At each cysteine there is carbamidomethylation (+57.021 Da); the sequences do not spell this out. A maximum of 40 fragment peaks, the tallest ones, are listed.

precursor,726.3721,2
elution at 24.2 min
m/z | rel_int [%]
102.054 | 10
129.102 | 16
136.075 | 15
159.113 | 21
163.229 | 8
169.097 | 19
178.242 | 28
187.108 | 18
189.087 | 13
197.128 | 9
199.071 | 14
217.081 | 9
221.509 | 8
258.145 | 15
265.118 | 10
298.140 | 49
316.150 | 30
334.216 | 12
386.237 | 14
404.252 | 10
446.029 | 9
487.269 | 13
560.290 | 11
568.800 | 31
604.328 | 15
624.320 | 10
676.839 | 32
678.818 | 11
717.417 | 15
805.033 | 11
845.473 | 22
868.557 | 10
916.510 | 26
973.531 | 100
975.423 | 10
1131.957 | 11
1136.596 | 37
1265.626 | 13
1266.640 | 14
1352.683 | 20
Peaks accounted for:
ion	m/z
Imm-E	102.05
y1-H2O	129.10
Imm-Y	136.08
a2	159.11
b2-H2O	169.10
b2	187.11
int SE-CO	189.09
int SE-H2O	199.07
int SE	217.08
y2-H2O	258.15
b3-H2O	298.14
b3	316.15
y3-H2O	386.24
y3	404.25
y9^2	487.27
y10-NH3^2	560.29
y10^2	568.80
y5	604.33
y11-H2O^2	624.32
y12^2	676.84
y6	717.42
y7	845.47
y8	916.51
y9	973.53
y10	1136.60
y11	1265.63
y11 13C	1266.64
Peptide matches:
  VSEYGAQLAEKQ[+0.9840]K (95%)
Calculated mass: 1450.7304 Da; Precursor error: -0.5 ppm; Intensity explained: 79%; Cleavages seen: 9 of 12; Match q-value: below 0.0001; Protein match: Small ribosomal subunit protein uS4 (rpsD, A0A0H5BM77); Measured neutral mass: 1450.730 Da; Stretches of unproven order: A9-E10, K11-K13

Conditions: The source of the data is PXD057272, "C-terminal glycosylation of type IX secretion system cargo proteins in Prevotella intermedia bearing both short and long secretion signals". The sample was sourced from Prevotella intermedia ATCC 25611 = DSM 20706. Conditions of this sample: strain: ATCC 25611; medium: brain-heart infusion and tryptic soy broth with hemin, vitamin K and cysteine; time: 24 h growth. Digestion protease: trypsin. The mass spectrometer used for acquisition was Orbitrap Fusion Lumos.